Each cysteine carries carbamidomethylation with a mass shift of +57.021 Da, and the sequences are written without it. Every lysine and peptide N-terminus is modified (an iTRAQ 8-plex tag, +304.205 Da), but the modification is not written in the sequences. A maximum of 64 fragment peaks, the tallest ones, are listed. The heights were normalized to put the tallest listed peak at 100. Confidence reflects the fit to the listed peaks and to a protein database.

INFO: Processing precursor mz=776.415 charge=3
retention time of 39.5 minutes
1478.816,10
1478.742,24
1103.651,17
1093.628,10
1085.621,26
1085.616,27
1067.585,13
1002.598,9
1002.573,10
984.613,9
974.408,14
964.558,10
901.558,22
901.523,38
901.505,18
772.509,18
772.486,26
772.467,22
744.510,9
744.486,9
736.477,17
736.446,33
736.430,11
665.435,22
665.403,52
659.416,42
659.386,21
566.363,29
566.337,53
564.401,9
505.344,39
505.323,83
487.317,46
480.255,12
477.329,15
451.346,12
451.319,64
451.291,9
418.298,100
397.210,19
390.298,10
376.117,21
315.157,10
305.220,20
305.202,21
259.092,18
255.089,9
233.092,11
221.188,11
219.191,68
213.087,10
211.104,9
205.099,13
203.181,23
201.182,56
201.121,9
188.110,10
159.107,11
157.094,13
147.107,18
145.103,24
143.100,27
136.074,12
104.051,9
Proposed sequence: LSPGLETTMEDLAVDK
ID confidence: confident
Modifications: only the fixed ones; Calculated monoisotopic mass: 2326.2551 Da; Share of listed intensity explained: 48%; Precursor neutral mass: 2326.223 Da; Stretches of unproven order: P3-G4, T8-E10
Peak labels: 451.319 y1 +K; 566.337 y2 +D; 665.403 y3 +V; 736.446 y4 +A; 964.558 y6 +DL; 418.298 b1 +L; 505.323 b2 +S; 659.416 b4 +PG; 772.486 b5 +L; 901.523 b6 +E; 1002.573 b7 +T; 1478.742 b11; 487.317 b2-H2O; 1085.616 b8-H2O; 390.298 a1; 477.329 a2; 744.486 a5; 205.099 int TM-CO; 233.092 int TM; 376.117 int MED; 397.210 int PGLE; 104.051 imm. M

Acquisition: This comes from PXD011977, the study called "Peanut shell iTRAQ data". The sample comes from Arachis hypogaea. Recorded for this sample: run type: fraction series; material: shell; extract: high-pH reversed-phase peptide fraction; itraq channels: mixed treatment conditions. Cleavage enzyme: trypsin. Spectra from TripleTOF 5600.